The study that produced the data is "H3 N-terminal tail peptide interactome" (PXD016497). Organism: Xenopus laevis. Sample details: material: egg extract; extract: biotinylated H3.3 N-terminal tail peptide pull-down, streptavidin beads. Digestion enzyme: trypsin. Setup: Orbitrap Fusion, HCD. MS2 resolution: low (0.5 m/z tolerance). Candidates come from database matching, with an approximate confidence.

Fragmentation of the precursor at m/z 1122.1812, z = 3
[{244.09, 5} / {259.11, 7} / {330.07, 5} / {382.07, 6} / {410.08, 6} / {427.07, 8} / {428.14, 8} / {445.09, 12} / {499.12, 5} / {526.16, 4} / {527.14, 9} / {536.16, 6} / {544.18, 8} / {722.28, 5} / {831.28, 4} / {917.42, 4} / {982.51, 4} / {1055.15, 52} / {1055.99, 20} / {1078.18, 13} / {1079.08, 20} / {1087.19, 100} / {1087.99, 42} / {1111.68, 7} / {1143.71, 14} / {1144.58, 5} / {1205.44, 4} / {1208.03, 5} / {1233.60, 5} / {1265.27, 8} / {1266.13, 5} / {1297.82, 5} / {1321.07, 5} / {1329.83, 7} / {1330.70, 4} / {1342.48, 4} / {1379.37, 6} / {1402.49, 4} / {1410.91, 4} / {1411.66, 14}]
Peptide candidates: {"SGNADVYENEIPGGQYTNLHFQAHSM[+15.9949]GLGNK": "good"}
Modifications: oxidation on M26
Calculated mass: 3363.5215 Da
Mass error: +0.1 ppm
Backbone bonds with an ion: 13 of 30
Peak identities:
mz,ion
722.28,y7+
1205.44,y11+
1342.48,y12+ +H
917.42,y16++
1087.19,y20++
1143.71,y21++ +I
1208.03,y22++ +E
1265.27,y23++ +N
1329.83,y24++ +E
259.11,b3+ +SGN
330.07,b4+ +A
445.09,b5+ +D
544.18,b6+ +V
244.09,y2-NH3+
1078.18,y20-H2O++
427.07,b5-H2O+
428.14,b5-NH3+
526.16,b6-H2O+
527.14,b6-NH3+